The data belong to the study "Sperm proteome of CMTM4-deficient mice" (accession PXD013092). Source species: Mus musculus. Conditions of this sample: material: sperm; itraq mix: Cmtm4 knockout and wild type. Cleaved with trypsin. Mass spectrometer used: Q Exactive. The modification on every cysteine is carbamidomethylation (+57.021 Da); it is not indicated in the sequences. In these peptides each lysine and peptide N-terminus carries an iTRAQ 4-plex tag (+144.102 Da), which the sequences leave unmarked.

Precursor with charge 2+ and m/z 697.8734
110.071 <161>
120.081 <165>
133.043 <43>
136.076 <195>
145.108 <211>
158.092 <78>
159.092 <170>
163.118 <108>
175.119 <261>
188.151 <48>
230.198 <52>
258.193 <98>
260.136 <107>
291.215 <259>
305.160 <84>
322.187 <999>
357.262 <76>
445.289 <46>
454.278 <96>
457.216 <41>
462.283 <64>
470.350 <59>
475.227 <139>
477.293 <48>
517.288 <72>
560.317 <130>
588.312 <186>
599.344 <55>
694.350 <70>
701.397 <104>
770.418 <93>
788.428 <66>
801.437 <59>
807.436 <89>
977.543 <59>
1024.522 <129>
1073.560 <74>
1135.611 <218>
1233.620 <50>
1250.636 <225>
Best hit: DSLFDLDGPK
Confidence: 0.90
Close rivals: none
Modified residues: only the fixed ones
Elemental formula: C57[13C]6H99N13[15N]2O20
Monoisotopic mass: 1393.7333 Da
Precursor error: -0.7 ppm
Explained intensity: 25%
Order taken from the database: S2-F4, D5-L6, G8-P9
Labelled peaks: 120.081 [immonium F]; 145.108 [tag ion]; 260.136 [b1]; 291.215 [y1]; 445.289 [y3]; 560.317 [y4]; 770.418 [y6-H2O]; 788.428 [y6]; 1135.611 [y9]